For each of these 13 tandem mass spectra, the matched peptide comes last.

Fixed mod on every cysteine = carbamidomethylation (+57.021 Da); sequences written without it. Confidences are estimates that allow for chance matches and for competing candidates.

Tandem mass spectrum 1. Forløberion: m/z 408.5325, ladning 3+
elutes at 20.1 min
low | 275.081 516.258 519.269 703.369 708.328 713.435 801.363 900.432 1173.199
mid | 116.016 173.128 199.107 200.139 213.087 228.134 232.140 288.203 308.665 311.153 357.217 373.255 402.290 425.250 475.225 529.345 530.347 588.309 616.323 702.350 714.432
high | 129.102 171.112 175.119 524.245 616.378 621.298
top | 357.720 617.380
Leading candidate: KLNCSPDSFR
Reliability: highly likely, 90%
Monoisotopic mass: 1222.5765 Da | Taxon: Homo sapiens
Fragment annotation: y5+ (621.30), y1+ (175.12), y4+ (524.25), y5++ (311.15), b4+ (516.26), y6+ (708.33)

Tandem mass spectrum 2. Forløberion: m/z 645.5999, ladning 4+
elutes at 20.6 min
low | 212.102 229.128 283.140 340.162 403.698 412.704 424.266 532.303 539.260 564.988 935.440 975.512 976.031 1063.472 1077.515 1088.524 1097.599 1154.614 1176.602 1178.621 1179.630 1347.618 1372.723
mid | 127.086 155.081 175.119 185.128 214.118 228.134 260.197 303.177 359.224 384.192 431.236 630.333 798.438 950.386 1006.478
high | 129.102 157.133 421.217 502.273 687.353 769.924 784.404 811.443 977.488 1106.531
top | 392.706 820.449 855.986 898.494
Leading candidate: LGPRPVPPPRPESTGTVGPGQAQQR
Reliability: almost certain, 99%
Monoisotopic mass: 2578.3728 Da | Taxon: Homo sapiens
Fragment annotation: b18++ (898.49), y7++ (392.71), b16++ (820.45), y7+ (784.40), b16-H2O++ (811.44), y6+ (687.35), y4+ (502.27), y8++ (421.22), b15++ (769.92), y5+ (630.33), GP internal (155.08), y1+ (175.12), GP-CO internal (127.09), y3+ (431.24), y7-NH3++ (384.19), b7++ (359.22), y2+ (303.18), PGQ internal (283.14), GPGQ internal (340.16), y8-NH3++ (412.70), GPG internal (212.10), b4+ (424.27)

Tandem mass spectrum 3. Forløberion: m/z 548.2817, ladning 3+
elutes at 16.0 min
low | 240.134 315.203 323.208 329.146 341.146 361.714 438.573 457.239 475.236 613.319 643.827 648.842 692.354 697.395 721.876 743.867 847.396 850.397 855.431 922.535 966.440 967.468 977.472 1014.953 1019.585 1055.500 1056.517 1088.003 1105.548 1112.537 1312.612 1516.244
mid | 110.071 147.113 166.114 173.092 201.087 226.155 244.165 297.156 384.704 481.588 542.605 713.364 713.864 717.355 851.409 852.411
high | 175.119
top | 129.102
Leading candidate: AEEAQRQLEQERR
Reliability: highly likely, 90%
Monoisotopic mass: 1641.8183 Da | Taxon: Homo sapiens
Fragment annotation: y1+ (175.12), a2+ (173.09), y2++ (166.11), precursor-NH3+++ (542.61), b2+ (201.09), y11-NH3++ isotope (713.86), y11-NH3++ (713.36), y11+++ (481.59), y10-NH3++ (648.84), y10+++ (438.57), y11++ (721.88), y9-NH3++ (613.32), b11+ (1312.61), EAQ internal (329.15)

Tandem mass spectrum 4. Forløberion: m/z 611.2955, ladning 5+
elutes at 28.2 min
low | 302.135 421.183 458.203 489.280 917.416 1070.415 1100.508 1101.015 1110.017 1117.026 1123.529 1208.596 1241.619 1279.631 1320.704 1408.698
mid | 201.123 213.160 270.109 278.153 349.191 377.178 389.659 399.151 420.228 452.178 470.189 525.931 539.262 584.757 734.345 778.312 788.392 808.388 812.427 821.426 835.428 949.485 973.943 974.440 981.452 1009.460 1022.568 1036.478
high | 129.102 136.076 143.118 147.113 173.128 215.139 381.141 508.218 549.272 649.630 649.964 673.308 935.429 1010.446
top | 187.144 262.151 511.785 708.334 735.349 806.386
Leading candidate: ITPAHDQNDYEVGQRHGLEAISIMDSR
Reliability: highly likely, 90%
Monoisotopic mass: 3051.4468 Da | Taxon: Homo sapiens
Fragment annotation: y6+ (708.33), y2+ (262.15), a2+ (187.14), y4+ (508.22), b2+ (215.14), Imm-Y (136.08), y3+ (377.18), b9-H2O+ (974.44), y15++ (835.43), y7+ (821.43), y17++ (949.49), PAHD internal (421.18)

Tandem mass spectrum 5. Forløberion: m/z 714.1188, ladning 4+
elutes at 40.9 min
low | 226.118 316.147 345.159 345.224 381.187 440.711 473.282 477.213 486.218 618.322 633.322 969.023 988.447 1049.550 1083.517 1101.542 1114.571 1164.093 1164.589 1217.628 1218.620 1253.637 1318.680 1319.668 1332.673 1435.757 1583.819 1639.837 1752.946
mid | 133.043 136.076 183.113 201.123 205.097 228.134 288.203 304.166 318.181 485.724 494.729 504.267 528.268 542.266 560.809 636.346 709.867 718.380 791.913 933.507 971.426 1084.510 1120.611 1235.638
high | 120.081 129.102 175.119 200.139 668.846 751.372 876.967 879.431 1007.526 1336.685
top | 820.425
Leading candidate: QVGNKTECALLGFVTDLKQDYQAVR
Reliability: almost certain, 99%
Monoisotopic mass: 2852.4491 Da | Taxon: Homo sapiens
Fragment annotation: y14++ (820.43), y7+ (879.43), y1+ (175.12), Imm-F (120.08), y15++ (876.97), a2+ (200.14), y8+ (1007.53), y11++ (668.85), y11+ (1336.69), y6+ (751.37), VT-H2O internal (183.11), Imm-Y (136.08), y5+ (636.35), y12++ (718.38), y9++ (560.81), b9-NH3+ (971.43), y13++ (791.91), y9+ (1120.61), y10+ (1235.64), Imm-C(cam) (133.04), y8++ (504.27), GF internal (205.10), b10-NH3+ (1084.51), VT internal (201.12), GFV internal (304.17), LGF internal (318.18), b2+ (228.13), y16++ (933.51), b9-H2O++ (485.72), b10-H2O++ (542.27), b9++ (494.73), y10++ (618.32), b9-NH3++ (486.22), b9+ (988.45), y3+ (345.22), y20++ isotope (1164.59), y4+ (473.28), y17++ (969.02), b10-H2O+ (1083.52), y12+ (1435.76), CAL internal (345.16), y14+ (1639.84), y20++ (1164.09), b4-H2O+ (381.19), b10+ (1101.54), y11-NH3+ (1319.67), y11-H2O+ (1318.68), y10-NH3+ (1218.62), b12-H2O+ (1253.64), y10-H2O+ (1217.63)

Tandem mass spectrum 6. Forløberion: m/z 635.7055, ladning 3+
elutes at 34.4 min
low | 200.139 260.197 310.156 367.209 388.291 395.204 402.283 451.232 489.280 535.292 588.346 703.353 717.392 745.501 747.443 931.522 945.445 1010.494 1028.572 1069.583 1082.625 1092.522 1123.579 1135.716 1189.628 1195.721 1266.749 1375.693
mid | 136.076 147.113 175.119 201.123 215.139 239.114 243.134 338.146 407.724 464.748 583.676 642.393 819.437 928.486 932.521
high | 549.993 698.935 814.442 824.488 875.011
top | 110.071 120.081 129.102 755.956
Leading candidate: GVTHNIALLREVIINSR
Reliability: highly likely, 90%
Monoisotopic mass: 1904.0956 Da | Taxon: Homo sapiens
Fragment annotation: a2+ (129.10), y13++ (755.96), Imm-H (110.07), y14++ (824.49), y14+++ (549.99), y15++ (875.01), y12++ (698.94), y15+++ (583.68), y1+ (175.12), y11++ (642.39), TH internal (239.11), VT internal (201.12), y13-NH3++ (747.44), a4+ (367.21), b4+ (395.20), y4+ (489.28), y9-NH3+ (1082.63), y11-NH3+ (1266.75), y10-NH3+ (1195.72)

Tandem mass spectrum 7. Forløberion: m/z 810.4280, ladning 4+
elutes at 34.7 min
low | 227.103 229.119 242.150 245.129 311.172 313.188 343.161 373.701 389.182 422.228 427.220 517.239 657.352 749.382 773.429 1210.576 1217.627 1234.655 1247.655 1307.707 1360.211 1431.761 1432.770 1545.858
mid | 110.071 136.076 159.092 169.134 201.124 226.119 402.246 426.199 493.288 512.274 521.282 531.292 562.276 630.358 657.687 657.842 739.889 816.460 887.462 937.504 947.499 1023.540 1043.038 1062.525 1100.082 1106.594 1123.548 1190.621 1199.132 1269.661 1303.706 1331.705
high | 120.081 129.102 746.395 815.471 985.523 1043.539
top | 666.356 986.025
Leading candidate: LAQAHPAGPPTLDPVNDLQLKDMSVVEGGLR
Reliability: almost certain, 99%
Monoisotopic mass: 3237.6816 Da | Taxon: Homo sapiens
Fragment annotation: y18++ isotope (986.03), y18++ (985.52), b8+ (746.40), y19++ isotope (1043.54), b5+ (521.28), y10+ (1062.53), PAG internal (226.12), y16++ (887.46), y11+ (1190.62), Imm-H (110.07), y6+ (630.36), b11-H2O+ (1023.54), y19++ (1043.04), y4+ (402.25), b13+ (1269.66), y5+ (531.29), y8+ (816.46), y9+ (947.50), y18+++ isotope (657.69), y12+ (1303.71), DPVN internal (426.20), b11-H2O++ (512.27), a5+ (493.29), y18+++ (657.35), y13+ isotope (1432.77), b9++ (422.23), y13+ (1431.76), PTLD internal (427.22), PVN internal (311.17), b8++ (373.70), b3+ (313.19), NDL internal (343.16)

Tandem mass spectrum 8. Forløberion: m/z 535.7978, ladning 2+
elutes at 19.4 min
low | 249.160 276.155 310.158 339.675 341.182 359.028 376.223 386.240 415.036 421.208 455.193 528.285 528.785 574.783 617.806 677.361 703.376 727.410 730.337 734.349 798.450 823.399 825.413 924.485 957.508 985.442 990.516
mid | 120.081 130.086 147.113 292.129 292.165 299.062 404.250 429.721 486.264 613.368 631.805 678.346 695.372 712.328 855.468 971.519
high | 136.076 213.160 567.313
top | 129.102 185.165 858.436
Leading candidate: VLYQYKEK
Reliability: almost certain, 99%
Monoisotopic mass: 1069.5808 Da | Taxon: Homo sapiens
Fragment annotation: y6+ (858.44), a2+ (185.17), y1-H2O+ (129.10), Imm-Y (136.08), y4+ (567.31), b2+ (213.16), y7+ (971.52), y5+ (695.37), YQ internal (292.13), y6++ (429.72), y1+ (147.11), y1-NH3+ (130.09), YK internal (292.17), y3+ (404.25), y7++ (486.26), y5-NH3+ (678.35), y2+ (276.16), y5-H2O+ (677.36), YQY internal (455.19), y6-NH3++ (421.21), y3-H2O+ (386.24), b3+ (376.22), y5-NH3++ (339.68), b7+ (924.49)

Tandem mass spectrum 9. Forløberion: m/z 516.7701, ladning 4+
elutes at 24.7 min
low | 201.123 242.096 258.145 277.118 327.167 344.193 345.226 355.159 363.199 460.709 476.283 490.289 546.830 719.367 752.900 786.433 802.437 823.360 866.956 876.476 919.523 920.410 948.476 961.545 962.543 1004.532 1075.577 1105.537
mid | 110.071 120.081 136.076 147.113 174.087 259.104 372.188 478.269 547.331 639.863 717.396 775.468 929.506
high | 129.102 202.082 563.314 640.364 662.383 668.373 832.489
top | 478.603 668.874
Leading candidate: SPFEVSVDKAQGDASKVTAK
Reliability: highly likely, 90%
Monoisotopic mass: 2063.0535 Da | Taxon: Homo sapiens
Fragment annotation: y1-H2O+ (129.10), Imm-F (120.08), y1+ (147.11), y2-NH3+ (201.12), y15++ (752.90), y16++ (802.44), y9+ (876.48), y17++ (866.96), y11+ (1075.58), y10+ (1004.53)

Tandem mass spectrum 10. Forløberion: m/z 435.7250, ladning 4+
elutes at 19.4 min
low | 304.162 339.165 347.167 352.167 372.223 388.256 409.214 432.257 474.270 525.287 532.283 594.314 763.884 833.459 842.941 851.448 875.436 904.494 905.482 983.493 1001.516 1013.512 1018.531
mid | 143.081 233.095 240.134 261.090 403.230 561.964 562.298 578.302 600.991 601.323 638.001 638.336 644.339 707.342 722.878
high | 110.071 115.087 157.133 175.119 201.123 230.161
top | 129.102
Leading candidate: AAALEEHNAAMKDQLK
Reliability: almost certain, 99%
Monoisotopic mass: 1738.8672 Da | Taxon: Homo sapiens
Fragment annotation: y1-H2O+ (129.10), a2+ (115.09), Imm-H (110.07), b2+ (143.08), y12++ (707.34), y10++ (578.30), y13++ (763.88), y9+ (1018.53), y7+ (833.46), y3+ (388.26), y8+ (904.49), y9-NH3+ (1001.52)

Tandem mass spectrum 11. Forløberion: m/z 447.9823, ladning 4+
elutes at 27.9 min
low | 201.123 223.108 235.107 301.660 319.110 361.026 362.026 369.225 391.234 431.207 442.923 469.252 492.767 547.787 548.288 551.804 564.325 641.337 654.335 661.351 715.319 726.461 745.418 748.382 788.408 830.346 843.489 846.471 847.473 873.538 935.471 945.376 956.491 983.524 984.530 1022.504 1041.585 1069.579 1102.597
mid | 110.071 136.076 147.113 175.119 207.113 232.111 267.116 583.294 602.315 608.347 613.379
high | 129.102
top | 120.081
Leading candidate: RPSQNAISFFNVGHSK
Reliability: almost certain, 99%
Monoisotopic mass: 1787.9067 Da | Taxon: Homo sapiens
Fragment annotation: Imm-F (120.08), y1-H2O+ (129.10), Imm-H (110.07), y1+ (147.11), b5+ (583.29), y7+ (788.41), b6+ (654.34), b4+ (469.25), y6+ (641.34), y9+ (1022.50), y8+ (935.47)

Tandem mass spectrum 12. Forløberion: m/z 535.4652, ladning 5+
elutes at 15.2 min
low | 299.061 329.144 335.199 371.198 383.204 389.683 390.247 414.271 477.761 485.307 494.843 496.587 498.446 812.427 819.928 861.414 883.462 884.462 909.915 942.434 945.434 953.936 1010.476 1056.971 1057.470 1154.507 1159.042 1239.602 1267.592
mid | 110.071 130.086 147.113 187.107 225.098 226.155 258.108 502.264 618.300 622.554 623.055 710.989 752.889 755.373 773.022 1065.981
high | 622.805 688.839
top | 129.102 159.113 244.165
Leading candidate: SVSHGSNHTQKPDEQRSEPSAGIPK
Reliability: highly likely, 90%
Monoisotopic mass: 2672.2903 Da | Taxon: Homo sapiens
Fragment annotation: y1-H2O+ (129.10), a2+ (159.11), y2+ (244.17), y1+ (147.11), Imm-H (110.07), b22+++ (773.02), b2+ (187.11), y2-H2O+ (226.16), y1-NH3+ (130.09), y4+ (414.27), y5+ (485.31), y7++ (335.20), y15++ (819.93)

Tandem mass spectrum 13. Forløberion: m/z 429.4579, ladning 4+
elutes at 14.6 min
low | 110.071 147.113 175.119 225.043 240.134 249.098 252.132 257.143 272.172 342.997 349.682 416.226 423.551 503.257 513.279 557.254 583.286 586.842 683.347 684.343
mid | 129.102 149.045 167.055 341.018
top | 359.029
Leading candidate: QHYQKETESAPGSPR
Reliability: highly likely, 90%
Monoisotopic mass: 1713.8071 Da | Taxon: Homo sapiens
Fragment annotation: y1+ (175.12), y5+ (513.28), Imm-H (110.07), y5++ (257.14), y4+ (416.23), y2+ (272.17), b2-NH3+ (249.10)

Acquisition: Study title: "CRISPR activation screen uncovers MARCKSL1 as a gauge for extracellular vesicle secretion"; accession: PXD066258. Organism(s): Homo sapiens. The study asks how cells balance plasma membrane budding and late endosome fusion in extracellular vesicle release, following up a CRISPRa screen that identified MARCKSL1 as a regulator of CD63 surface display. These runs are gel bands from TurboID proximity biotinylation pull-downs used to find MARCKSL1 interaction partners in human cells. enzyme=trypsin. Tandem mass spectra were obtained by HCD.